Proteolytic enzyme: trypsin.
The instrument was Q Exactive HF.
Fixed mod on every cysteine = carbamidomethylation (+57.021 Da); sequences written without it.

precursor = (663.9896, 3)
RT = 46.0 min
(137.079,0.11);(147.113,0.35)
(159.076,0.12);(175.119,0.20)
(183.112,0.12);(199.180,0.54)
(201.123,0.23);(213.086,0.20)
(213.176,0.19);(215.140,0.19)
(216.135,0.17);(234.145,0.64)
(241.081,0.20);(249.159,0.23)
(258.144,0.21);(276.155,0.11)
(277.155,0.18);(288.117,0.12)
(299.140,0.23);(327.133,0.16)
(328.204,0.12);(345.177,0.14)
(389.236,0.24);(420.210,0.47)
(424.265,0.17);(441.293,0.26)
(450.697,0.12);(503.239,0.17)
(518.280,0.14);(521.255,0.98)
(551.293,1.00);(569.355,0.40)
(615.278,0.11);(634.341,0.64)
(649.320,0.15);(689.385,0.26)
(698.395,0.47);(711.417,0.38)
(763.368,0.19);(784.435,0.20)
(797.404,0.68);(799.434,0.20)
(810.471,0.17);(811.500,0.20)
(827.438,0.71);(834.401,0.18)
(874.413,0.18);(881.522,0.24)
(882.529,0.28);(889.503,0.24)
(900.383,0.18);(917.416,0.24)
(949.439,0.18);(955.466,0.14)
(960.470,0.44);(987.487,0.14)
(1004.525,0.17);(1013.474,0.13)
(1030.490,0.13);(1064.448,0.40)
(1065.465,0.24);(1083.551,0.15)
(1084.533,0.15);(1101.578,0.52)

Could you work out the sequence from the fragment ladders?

The precursor ion (m/z 663.9896, charge 3+) has a neutral mass of 1988.947 Da.

We read the y series from the C-terminus, starting from water plus a proton (19.018):
y1 147.113: +128.095 = K
y2 276.155: +129.042 = E
y3 389.236: +113.081 = L/I
y4 518.280: +129.044 = E
y5 649.320: +131.040 = M
y6 763.368: +114.048 = N
y7 834.401: +71.033 = A
y8 949.439: +115.038 = D
y9 1064.448: +115.009 = D
Beyond the last y ion, up to the whole peptide (MH+): 925.51 = a stretch of undetermined residues

Series: b; read from: N-terminus; start: a proton (1.007):
b 328.204: +327.197 = a stretch of undetermined residues
b 441.293: +113.089 = L/I
b 569.355: +128.062 = Q
b 698.395: +129.040 = E
b 827.438: +129.043 = E

Given the precursor mass, the b ion at 827.438 and the y ion at 1064.448 break bonds that are 99.08 apart: V

Reading, N- to C-terminus: [gap 327.197]LQEEVDDANMELEK (unresolved stretches are given as masses). I and L are not distinguished.

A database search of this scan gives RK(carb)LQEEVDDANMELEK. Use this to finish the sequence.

327.197 = RK(carb) (calculated 327.202)
Calculated mass 1988.947 Da; observed 1988.947 Da.

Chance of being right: 0.85
Annotated peaks:
| m/z | ion |
|---|---|
| 147.113 | y1 |
| 258.144 | y2-H2O |
| 276.155 | y2 |
| 328.204 | b2 |
| 389.236 | y3 |
| 424.265 | b3-NH3 |
| 441.293 | b3 |
| 518.280 | y4 |
| 569.355 | b4 |
| 649.320 | y5 |
| 698.395 | b5 |
| 763.368 | y6 |
| 827.438 | b6 |
| 834.401 | y7 |
| 917.416 | y15^2 |
| 949.439 | y8 |
| 1064.448 | y9 |